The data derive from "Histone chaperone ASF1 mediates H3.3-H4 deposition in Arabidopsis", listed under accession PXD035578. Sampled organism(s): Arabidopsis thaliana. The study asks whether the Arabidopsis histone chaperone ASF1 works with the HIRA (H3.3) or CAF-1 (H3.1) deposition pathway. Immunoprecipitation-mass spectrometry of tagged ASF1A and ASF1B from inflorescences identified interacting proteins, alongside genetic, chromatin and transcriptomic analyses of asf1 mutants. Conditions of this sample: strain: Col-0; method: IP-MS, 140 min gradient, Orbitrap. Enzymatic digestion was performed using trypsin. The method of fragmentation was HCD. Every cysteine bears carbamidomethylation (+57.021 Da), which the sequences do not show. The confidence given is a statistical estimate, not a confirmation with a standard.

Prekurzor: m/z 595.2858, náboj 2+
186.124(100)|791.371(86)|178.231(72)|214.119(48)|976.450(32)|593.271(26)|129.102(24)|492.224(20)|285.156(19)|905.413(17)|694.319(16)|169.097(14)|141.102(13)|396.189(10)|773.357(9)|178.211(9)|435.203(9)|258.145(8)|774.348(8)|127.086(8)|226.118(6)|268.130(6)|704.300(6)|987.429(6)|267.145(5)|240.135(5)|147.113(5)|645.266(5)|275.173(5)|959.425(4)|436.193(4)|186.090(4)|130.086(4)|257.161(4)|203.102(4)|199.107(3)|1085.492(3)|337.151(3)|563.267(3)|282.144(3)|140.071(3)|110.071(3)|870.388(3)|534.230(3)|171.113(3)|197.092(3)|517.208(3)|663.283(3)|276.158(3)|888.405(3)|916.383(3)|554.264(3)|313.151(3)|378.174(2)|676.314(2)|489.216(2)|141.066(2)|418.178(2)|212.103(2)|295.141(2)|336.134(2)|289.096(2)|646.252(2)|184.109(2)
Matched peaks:
- 129.102: y1-H2O
- 130.086: y1-NH3
- 147.113: y1
- 171.113: int VA
- 184.109: int NP-CO
- 186.124: a2
- 197.092: b2-NH3
- 199.107: int PT
- 203.102: int TT
- 212.103: int NP
- 214.119: b2
- 257.161: a3
- 258.145: y2-NH3
- 267.145: b3-H2O
- 268.130: b3-NH3
- 275.173: y2
- 285.156: b3
- 289.096: int CQ
- 295.141: int NPT-H2O
- 313.151: int NPT
- 396.189: y7^2+
- 418.178: y3-NH3
- 435.203: y3
- 492.224: y4
- 517.208: int PTTGC
- 593.271: y5
- 645.266: int PTTGCQ
- 676.314: y6-H2O
- 694.319: y6
- 773.357: y7-H2O
- 774.348: y7-NH3
- 791.371: y7
- 905.413: y8
- 959.425: y9-NH3
- 976.450: y9
Interpretation: NVANPTTGCQK, 99%
Modifications: only the fixed ones | Formula: C47H80N16O18S | Mass error: +1.1 ppm | Explained intensity: 72% | Cleavages seen: 9 of 10 | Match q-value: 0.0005 | Observed mass: 1188.557 Da | Specificity: one end was not made by the enzyme